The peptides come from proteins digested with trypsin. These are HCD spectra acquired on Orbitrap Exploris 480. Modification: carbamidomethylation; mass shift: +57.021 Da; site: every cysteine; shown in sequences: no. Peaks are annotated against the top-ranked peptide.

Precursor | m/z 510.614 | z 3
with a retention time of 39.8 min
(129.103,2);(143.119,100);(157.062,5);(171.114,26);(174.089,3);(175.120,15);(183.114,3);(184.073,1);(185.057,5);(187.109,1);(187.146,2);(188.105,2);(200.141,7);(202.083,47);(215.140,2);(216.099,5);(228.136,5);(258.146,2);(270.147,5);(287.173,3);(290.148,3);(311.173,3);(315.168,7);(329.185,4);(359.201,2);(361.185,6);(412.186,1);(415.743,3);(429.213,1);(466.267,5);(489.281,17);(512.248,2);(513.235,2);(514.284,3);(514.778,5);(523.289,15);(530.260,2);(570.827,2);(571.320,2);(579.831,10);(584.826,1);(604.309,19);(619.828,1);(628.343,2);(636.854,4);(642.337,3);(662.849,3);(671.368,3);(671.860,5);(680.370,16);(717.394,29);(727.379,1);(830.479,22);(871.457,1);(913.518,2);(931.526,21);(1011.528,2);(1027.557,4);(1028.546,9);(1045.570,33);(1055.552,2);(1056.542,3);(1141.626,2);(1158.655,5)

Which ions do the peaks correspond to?
* 175.120 = y1
* 290.148 = y2
* 361.185 = y3
* 489.281 = y4
* 604.309 = y5
* 717.394 = y6
* 359.201 = y6++
* 830.479 = y7
* 415.743 = y7++
* 931.526 = y8
* 466.267 = y8++
* 1045.570 = y9
* 523.289 = y9++
* 1158.655 = y10
* 579.831 = y10++
* 636.854 = y11++
* 680.370 = y12++
* 171.114 = b2
* 258.146 = b3
* 913.518 = y8-H2O
* 1027.557 = y9-H2O
* 1028.546 = y9-NH3
* 514.284 = y9-H2O++
* 514.778 = y9-NH3++
* 1141.626 = y10-NH3
* 570.827 = y10-H2O++
* 571.320 = y10-NH3++
* 628.343 = y11-NH3++
* 671.368 = y12-H2O++
* 671.860 = y12-NH3++
* 143.119 = a2
* 174.089 = SN-CO internal
* 184.073 = SN-H2O internal
* 187.109 = VS internal
* 187.146 = TL-CO internal
* 188.105 = NT-CO internal
* 200.141 = KA internal
* 202.083 = SN internal
* 215.140 = TL internal
* 216.099 = NT internal
* 228.136 = NI internal
* 311.173 = INT-H2O internal
* 315.168 = SNI internal
* 329.185 = INT internal
* 429.213 = SNIN internal

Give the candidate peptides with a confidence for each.
AVSNINTLLDKADR [99%]